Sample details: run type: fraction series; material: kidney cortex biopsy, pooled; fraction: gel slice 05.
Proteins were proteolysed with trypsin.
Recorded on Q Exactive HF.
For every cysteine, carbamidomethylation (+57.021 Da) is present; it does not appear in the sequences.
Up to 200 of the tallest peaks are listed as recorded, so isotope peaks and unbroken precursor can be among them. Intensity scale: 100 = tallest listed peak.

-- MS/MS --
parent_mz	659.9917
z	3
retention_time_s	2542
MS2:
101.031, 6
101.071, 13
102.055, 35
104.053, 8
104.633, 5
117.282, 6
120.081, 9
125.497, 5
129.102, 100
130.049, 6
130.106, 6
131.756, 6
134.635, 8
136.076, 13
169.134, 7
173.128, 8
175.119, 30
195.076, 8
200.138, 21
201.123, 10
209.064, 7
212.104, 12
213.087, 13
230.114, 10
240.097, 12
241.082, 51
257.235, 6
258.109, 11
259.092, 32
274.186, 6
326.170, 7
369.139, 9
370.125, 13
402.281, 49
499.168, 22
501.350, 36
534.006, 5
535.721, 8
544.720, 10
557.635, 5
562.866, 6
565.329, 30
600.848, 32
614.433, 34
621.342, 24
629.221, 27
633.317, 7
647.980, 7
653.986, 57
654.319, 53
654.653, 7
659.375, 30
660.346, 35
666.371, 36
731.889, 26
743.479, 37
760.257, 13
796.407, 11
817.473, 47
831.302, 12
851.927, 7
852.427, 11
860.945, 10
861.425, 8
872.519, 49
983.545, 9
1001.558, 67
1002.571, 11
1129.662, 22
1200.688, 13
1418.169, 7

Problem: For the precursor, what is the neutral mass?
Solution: 1976.953 Da, calculated as (m/z − 1.00728) × 3.

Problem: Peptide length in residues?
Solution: Peptide length = 16 residues.

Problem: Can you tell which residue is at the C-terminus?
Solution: R (arginine).

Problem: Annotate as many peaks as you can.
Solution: y8 at 1001.558, precursor-18^3 at 653.986, precursor-18^3 iso1 at 654.319, b2-17 at 241.082, y3 at 402.281, y7 at 872.519, y6 at 743.479, y11^2 at 666.371, y4 at 501.350, Imm-E at 102.055, y5 at 614.433, y10^2 at 600.848, internal-EE at 259.092, y1 at 175.119, y9^2 at 565.329, b5-18 at 629.221, y12^2 at 731.889, b4-17 at 499.168, y9 at 1129.662, internal-AK at 200.138, b6-18 at 760.257, b3-17 at 370.125, a1 at 101.071, y10 at 1200.688, b2-18 at 240.097, b7-18 at 831.302, y14-17^2 at 852.427, y13^2 at 796.407, b2 at 258.109, y14^2 at 860.945, a2 at 230.114, b9-18^2 at 544.720, y8-18 at 983.545, b3-18 at 369.139, Imm-M at 104.053, y14-18^2 at 851.927, precursor-18^3 iso2 at 654.653, y2 at 274.186

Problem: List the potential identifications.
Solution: QEEEMMAKEEELVKVR, probability 99%

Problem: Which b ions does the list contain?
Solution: b2.

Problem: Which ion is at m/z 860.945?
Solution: Peak at m/z 860.945, assigned y14^2: the last 14 residues (EEMMAKEEELVKVR), charge 2+.

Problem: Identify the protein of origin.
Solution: Myosin-9 (MYH9, P35579), residues 843 to 858.